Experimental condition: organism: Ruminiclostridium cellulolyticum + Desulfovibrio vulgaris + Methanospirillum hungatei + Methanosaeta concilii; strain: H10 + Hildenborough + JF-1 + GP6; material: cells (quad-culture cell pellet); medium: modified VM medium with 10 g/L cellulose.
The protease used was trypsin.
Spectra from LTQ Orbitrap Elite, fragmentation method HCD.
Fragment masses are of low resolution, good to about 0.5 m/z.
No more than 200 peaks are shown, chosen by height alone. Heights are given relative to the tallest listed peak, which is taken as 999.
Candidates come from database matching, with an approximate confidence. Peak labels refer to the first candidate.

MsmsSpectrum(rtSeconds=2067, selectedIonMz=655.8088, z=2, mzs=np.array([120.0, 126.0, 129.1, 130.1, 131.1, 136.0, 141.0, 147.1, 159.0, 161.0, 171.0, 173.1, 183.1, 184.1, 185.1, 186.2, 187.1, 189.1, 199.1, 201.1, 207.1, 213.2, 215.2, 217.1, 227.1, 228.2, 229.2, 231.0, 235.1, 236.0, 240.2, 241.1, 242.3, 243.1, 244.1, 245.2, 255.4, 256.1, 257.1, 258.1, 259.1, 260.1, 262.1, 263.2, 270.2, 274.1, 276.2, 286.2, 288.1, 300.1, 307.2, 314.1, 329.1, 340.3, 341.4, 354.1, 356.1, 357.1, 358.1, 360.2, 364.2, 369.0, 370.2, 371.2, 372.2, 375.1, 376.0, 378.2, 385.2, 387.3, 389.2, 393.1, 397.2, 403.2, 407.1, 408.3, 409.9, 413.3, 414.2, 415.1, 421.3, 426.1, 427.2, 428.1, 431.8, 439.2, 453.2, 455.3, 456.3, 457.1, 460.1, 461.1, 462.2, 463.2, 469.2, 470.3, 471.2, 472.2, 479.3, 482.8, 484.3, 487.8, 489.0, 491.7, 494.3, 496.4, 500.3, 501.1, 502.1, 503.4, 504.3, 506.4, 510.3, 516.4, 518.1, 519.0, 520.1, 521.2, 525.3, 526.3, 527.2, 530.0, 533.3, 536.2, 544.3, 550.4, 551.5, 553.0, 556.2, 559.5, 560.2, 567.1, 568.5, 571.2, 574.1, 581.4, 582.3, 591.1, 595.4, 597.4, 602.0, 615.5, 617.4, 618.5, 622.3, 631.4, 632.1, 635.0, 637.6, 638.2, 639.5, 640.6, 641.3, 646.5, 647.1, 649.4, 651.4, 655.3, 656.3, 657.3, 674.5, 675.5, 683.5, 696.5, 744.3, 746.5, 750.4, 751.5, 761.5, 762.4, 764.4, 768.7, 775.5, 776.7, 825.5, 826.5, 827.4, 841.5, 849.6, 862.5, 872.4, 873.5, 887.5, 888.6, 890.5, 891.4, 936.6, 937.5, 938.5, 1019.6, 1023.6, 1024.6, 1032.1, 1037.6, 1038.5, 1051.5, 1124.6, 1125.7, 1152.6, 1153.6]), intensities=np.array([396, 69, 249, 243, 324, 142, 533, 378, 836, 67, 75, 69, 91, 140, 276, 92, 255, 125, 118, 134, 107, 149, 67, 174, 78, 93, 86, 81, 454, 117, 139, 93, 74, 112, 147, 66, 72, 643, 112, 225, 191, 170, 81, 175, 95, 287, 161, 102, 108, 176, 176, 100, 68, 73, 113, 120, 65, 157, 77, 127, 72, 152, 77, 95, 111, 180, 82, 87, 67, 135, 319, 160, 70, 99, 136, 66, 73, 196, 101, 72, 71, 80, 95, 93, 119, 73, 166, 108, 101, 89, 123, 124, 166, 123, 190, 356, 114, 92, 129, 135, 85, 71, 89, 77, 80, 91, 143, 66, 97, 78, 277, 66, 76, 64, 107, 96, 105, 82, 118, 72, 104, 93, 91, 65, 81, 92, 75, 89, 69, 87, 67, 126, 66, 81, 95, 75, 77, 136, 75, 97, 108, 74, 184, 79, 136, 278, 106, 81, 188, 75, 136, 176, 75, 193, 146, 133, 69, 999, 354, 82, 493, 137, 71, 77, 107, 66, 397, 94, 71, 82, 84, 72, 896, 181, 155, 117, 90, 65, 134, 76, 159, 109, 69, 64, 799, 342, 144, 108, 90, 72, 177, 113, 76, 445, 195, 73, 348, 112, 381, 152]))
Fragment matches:
* 147.1 = y1
* 276.2 = y2
* 389.2 = y3
* 504.3 = y4
* 617.4 = y5
* 674.5 = y6
* 775.5 = y7
* 890.5 = y8
* 1037.6 = y9
* 1152.6 = y10
* 159.0 = b2
* 274.1 = b3
* 421.3 = b4
* 536.2 = b5
* 129.1 = y1-H2O
* 1019.6 = y9-H2O
* 141.0 = b2-H2O
* 256.1 = b3-H2O
* 403.2 = b4-H2O
* 131.1 = a2
* 120.0 = imm. F
* 618.5 = y5 M+1
* 675.5 = y6 M+1
* 776.7 = y7 M+1
* 891.4 = y8 M+1
* 1038.5 = y9 M+1
* 1153.6 = y10 M+1
Proposed sequence: GTDFDTGLDLEK, probability 0.99
Calculated monoisotopic mass: 1309.6038 Da | Mass error: -0.6 ppm | Explained intensity: 30% | Backbone bonds with an ion: 10 of 11 | From protein: Conserved carboxylase region (Ccel_1736, B8I2U4) | Species: Ruminiclostridium cellulolyticum | Observed mass: 1309.603 Da